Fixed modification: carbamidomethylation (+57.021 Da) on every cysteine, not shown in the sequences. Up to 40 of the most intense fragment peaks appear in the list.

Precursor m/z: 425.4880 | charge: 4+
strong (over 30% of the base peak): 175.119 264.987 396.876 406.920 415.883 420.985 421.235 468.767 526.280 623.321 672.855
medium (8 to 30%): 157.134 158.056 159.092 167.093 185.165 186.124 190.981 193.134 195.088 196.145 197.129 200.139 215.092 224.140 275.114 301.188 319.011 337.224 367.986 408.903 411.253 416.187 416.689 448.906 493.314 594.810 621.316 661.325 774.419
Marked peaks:
m/z 623.321: y10++
m/z 526.280: y8++
m/z 468.767: y7++
m/z 175.119: y1
m/z 421.235: prec-NH3++++
m/z 420.985: prec-H2O++++
m/z 672.855: y11++
m/z 396.876: y9+++
m/z 415.883: y10+++
m/z 594.810: y9++
m/z 411.253: y6++
m/z 448.906: y11+++
m/z 224.140: b2-H2O
m/z 493.314: b5-H2O
m/z 195.088: internal GH
m/z 167.093: internal GH-CO
m/z 337.224: b3-H2O
Plausible peptides:
  QLLVGHDDRYTLLR, probability 0.99
Modified residues: none; Precursor error: +0.9 ppm; Cleavages seen: 7 of 13; Protein: CRAL-TRIO domain-containing protein (CHLRE_17g703200v5, A0A2K3CP26); Stretches of unproven order: Q1-L3, R9-L13

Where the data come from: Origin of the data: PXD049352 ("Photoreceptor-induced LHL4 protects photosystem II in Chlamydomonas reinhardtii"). The sample was taken from Chlamydomonas reinhardtii. Digestion was done with trypsin. These spectra were measured on Orbitrap Exploris 480.